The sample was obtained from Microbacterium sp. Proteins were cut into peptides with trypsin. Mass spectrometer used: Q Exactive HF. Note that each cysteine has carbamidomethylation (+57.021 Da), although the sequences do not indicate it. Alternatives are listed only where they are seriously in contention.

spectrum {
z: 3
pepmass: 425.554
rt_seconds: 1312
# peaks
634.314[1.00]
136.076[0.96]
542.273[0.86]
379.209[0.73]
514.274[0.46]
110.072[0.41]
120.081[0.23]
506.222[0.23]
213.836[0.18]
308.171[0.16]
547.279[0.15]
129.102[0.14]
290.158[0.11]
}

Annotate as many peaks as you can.
547.279,y4
634.314,y5
308.171,b3
379.209,b4
542.273,b5
129.102,y1-H2O
290.158,b3-H2O
514.274,a5
110.072,imm. H
136.076,imm. Y

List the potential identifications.
HGLAYVSEDRK
Est. probability: 0.99
Not ruled out: none close